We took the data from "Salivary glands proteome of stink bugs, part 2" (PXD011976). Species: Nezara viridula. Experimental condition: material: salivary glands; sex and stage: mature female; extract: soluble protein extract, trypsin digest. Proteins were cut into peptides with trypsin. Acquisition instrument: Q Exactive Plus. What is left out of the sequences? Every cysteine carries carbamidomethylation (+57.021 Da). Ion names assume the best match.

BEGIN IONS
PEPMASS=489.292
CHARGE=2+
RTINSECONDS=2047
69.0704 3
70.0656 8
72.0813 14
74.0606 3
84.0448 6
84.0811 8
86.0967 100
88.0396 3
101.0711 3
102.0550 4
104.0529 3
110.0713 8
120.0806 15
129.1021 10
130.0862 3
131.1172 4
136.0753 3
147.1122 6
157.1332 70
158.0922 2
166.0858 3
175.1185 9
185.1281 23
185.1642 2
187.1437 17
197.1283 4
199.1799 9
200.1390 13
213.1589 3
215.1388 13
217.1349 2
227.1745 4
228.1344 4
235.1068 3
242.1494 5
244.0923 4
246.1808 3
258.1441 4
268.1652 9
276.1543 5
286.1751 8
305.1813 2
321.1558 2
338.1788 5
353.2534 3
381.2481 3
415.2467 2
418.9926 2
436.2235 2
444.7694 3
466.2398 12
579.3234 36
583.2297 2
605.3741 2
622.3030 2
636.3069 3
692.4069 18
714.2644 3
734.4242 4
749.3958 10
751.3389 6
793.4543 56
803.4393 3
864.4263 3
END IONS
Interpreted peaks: y1 +R at 175.1185, y2 +Y at 338.1788, y3 +Q at 466.2398, y4 +L at 579.3234, y5 +L at 692.4069, y6 +T at 793.4543, b2 +AI at 185.1281, b3 +T at 286.1751, y1-17 at 158.0922, y2-17 at 321.1558, y7-18^2+ at 444.7694, b3-18 at 268.1652, b4-18 at 381.2481, a2 at 157.1332, internal IT-28 at 187.1437, internal IT-18 at 197.1283, internal LL-28 at 199.1799, internal IT at 215.1388, internal LL at 227.1745, internal LQ at 242.1494, Imm-T at 74.0606, Imm-Q-17 at 84.0448, Imm-L/I at 86.0967, Imm-Q at 101.0711, Imm-Y at 136.0753
Sequence: AITLLQYR (0.99)
Modified residues: none
Theoretical neutral mass: 976.5706 Da
Share of listed intensity explained: 69%
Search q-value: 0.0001
Species: Nezara viridula
Observed mass: 976.569 Da